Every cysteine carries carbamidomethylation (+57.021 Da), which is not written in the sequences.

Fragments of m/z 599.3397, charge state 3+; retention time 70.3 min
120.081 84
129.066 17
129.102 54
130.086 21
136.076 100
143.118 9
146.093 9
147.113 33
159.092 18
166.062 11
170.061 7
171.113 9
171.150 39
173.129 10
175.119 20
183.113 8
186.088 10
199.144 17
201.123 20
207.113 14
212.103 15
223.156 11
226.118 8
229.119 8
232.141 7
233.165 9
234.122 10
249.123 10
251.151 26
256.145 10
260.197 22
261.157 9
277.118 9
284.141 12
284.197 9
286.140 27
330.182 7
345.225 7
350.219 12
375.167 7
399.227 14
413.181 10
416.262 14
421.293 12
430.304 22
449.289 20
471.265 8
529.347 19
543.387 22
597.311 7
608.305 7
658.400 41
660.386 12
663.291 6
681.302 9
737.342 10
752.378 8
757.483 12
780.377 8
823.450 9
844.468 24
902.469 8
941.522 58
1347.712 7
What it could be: {"VVLHPNYSEVDIGLIK": 0.99}
Mods: none; Elemental formula: C83H134N20O24; Calculated mass: 1794.9880 Da; Mass error: +5.2 ppm; Matched intensity: 42%; Bonds covered: 9 of 15; Observed mass: 1794.997 Da
Fragment assignments:
y1 147.113
y2 260.197
y4 430.304
y5 543.387
y7 757.483
y12 1347.712
b2 199.144
b4 449.289
b6 660.386
b7 823.450
y1-H2O 129.102
y1-NH3 130.086
a2 171.150
a4 421.293
IGL internal 284.197
DIG internal 286.140
VLH internal 350.219
PNY internal 375.167
DIGL internal 399.227
imm(Y) 136.076
Likely co-fragmented peptide: AGQPWELALGR/2 at m/z 599.32, with b2 129.066, y1 175.119, y2 232.141, y3 345.225, y4 416.262, y5 529.347, y7 844.468, y8 941.522

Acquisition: The proteins were cleaved with trypsin. Fragmentation: HCD; instrument: Q Exactive.